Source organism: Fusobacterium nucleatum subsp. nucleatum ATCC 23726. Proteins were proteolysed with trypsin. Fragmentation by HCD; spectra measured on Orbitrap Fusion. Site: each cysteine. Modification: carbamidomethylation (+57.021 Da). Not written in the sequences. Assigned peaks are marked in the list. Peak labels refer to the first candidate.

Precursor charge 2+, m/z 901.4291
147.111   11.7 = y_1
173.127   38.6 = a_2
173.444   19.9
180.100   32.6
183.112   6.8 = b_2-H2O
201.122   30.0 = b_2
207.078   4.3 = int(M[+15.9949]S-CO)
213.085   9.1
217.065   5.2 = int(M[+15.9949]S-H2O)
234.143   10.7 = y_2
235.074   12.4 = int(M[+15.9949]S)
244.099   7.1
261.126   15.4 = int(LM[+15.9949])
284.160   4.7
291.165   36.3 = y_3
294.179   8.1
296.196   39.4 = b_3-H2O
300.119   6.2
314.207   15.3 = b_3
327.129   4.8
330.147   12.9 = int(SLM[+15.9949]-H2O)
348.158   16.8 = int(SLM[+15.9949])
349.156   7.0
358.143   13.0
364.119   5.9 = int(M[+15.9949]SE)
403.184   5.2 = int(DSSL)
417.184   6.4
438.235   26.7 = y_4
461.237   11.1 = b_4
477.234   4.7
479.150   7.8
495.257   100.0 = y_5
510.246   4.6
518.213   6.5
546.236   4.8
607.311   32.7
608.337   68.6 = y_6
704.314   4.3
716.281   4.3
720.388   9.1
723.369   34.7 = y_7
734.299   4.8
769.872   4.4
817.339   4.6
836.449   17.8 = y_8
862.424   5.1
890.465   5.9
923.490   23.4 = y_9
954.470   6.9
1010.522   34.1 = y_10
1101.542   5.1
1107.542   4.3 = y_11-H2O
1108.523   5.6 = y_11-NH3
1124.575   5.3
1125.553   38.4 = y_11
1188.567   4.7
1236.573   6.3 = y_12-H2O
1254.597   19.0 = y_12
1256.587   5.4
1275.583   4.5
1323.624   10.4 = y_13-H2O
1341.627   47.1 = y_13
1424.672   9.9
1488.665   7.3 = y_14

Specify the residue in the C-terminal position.
Lysine [K].

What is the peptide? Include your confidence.
1. ISLM[+15.9949]SEDSSLDIGFGSK: 0.99

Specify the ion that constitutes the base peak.
m/z 495.257: y_5, the last 5 residues (GFGSK), charge 1+.

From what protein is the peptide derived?
FAD dependent oxidoreductase (fixC, D5REM2), residues 77 to 93.